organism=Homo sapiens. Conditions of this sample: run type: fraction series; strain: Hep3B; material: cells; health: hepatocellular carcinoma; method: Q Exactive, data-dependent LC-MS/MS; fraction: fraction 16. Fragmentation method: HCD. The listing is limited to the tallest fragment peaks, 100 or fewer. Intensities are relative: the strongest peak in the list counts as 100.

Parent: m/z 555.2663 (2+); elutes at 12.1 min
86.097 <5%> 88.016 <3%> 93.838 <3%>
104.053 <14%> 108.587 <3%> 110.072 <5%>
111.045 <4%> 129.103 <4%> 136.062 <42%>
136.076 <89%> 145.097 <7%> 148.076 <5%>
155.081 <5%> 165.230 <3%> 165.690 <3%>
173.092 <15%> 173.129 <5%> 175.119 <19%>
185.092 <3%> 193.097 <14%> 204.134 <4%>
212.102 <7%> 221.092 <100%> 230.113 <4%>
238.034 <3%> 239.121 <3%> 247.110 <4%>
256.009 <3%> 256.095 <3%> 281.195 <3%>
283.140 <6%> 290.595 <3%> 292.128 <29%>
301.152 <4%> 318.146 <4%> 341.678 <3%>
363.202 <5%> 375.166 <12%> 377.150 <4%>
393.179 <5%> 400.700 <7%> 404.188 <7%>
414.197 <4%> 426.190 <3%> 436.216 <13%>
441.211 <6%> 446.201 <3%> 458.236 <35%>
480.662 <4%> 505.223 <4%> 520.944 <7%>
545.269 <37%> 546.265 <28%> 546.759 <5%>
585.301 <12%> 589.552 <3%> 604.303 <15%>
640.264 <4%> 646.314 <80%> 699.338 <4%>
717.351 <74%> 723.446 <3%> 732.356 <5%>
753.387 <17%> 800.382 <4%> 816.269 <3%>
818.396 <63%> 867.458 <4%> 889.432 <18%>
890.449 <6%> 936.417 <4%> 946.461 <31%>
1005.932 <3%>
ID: YGATATSPGER [0.99]
Calculated mass: 1108.5149 Da | Precursor error: +2.8 ppm | Protein: Adenosine 3'-phospho 5'-phosphosulfate transporter 1 (SLC35B2, Q8TB61)
Fragment matches: Y immonium 136.076 | int. AT-CO 145.097 | int. PG 155.081 | int. AT 173.092 | y1 175.119 | int. SP 185.092 | a2 193.097 | int. GAT-H2O 212.102 | b2 221.092 | int. GAT 230.113 | b3 292.128 | int. GATA 301.152 | b4-H2O 375.166 | b4 393.179 | y8-H2O^2 400.700 | y9-H2O^2 436.216 | y4-NH3 441.211 | b5-H2O 446.201 | y4 458.236 | y5 545.269 | precursor-H2O^2 546.265 | precursor-NH3^2 546.759 | y6 646.314 | y7-H2O 699.338 | y7 717.351 | y8-H2O 800.382 | y8 818.396 | y9 889.432 | y10 946.461